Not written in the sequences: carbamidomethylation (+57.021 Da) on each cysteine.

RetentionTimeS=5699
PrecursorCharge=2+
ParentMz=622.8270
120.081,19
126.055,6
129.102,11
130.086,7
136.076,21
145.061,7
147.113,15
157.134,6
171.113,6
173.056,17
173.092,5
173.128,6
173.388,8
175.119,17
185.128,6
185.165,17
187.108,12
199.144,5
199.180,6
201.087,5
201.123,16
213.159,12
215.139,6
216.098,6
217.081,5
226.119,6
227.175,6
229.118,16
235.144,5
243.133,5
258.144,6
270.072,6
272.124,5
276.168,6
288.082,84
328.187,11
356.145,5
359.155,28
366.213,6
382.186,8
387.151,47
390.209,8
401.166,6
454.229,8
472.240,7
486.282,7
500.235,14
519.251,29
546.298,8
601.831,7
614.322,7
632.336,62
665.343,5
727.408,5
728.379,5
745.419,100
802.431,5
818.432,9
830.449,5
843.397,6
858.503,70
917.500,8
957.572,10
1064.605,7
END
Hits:
  DGDIVLLENTR (0.99)
Modifications: none | Formula: C52H89N15O20 | Calculated mass: 1243.6408 Da | Observed mass: 1243.639 Da | Order not shown by the fragments: D1-G2
Fragment annotation:
y6 745.42
b3 288.08
y5 632.34
y4 519.25
b2 173.06
int. IV-CO 185.17
y1 175.12
int. DI 229.12
int. DI-CO 201.12
b5 500.24
int. IV 213.16
int. DIV 328.19
y8 957.57
y3 390.21
a5 472.24
a2 145.06
int. LE-CO 215.14
b4 401.17
int. NT 216.10
y2 276.17
int. LL-CO 199.18
int. LL 227.18
b3-H2O 270.07
int. LE 243.13
y6-H2O 727.41

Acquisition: Sample details: organism: human gut microbiota; material: fecal microbes (stool). Enzymatic digestion was performed using trypsin. MS2 spectra: HCD, acquired on Orbitrap Fusion.